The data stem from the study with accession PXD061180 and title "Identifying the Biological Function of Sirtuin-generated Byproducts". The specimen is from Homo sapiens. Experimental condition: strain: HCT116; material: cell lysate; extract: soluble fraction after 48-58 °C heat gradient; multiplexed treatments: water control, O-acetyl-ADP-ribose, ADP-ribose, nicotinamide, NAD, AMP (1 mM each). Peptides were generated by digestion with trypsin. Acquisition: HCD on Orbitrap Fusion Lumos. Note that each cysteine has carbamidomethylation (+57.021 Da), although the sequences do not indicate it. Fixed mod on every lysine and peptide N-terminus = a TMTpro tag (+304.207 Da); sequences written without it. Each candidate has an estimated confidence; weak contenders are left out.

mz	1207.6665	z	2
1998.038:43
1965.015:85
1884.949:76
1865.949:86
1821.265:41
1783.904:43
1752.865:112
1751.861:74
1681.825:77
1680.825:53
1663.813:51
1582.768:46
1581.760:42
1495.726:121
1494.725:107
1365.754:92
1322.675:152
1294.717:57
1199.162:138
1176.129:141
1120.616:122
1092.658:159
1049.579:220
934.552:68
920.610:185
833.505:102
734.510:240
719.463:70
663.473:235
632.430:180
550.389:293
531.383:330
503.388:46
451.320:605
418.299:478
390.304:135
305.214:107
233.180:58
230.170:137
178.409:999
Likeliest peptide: LITSNTDASDGDSVALVK [secure]
Chemical formula: C91[13C]14H178N22[15N]4O37 | Error: -0.5 ppm | Matched intensity: 75% | Bonds covered: 15 of 17 | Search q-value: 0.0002 | Neutral mass: 2413.318 Da | Residues whose order the peaks leave open: S9-D10, G11-D12
Labelled peaks: 451.32 [y1], 550.39 [y2], 663.47 [y3], 734.51 [y4], 920.61 [y6], 1092.66 [y8], 1294.72 [y10], 1365.75 [y11], 418.30 [b1], 531.38 [b2], 632.43 [b3], 719.46 [b4], 833.51 [b5], 934.55 [b6], 1049.58 [b7], 1120.62 [b8], 1322.68 [b10], 1494.73 [b12], 1581.76 [b13], 1680.83 [b14], 1751.86 [b15], 1865.95 [y16-H2O], 1663.81 [b14-NH3], 390.30 [a1], 503.39 [a2], 1199.16 [p-NH3 2+], 305.21 [intact tag], 1495.73 [b12 13C], 1582.77 [b13 13C], 1681.83 [b14 13C], 1752.87 [b15 13C]